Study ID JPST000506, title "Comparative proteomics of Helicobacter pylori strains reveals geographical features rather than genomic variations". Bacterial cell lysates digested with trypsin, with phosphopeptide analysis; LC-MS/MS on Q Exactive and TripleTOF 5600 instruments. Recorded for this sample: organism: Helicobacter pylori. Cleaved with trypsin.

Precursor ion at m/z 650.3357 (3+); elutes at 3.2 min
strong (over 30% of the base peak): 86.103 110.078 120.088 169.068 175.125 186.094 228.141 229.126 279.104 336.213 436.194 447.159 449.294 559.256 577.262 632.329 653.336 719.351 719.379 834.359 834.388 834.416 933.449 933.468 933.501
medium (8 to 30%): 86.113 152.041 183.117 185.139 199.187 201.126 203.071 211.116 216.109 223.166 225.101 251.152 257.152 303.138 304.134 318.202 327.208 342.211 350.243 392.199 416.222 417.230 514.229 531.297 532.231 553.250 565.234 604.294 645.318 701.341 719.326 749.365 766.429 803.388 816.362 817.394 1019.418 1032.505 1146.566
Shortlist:
1) GQYDLILNVVDSTNLER	very high, 99%
PTMs: none
Matched intensity: 31%
Protein match: Fe(2+) transporter FeoB (feoB, O25396)
Residues: 80-96
Measured neutral mass: 1947.985 Da
Order taken from the database: G1-Q2, Y3-L5, L15-E16
Interpreted peaks:
y1 +R	175.125
y3 +LE	417.230
y4 +N	531.297
y5 +T	632.329
y6 +S	719.379
y7 +D	834.388
y8 +V	933.468
y9 +V	1032.505
y10 +N	1146.566
b2 +GQ	186.094
b5 +YDL	577.262
y4-H2O^2	257.152
y6-H2O	701.341
y7-H2O	816.362
y7-NH3	817.394
b4-NH3	447.159
b5-H2O	559.256
internal LNV	327.208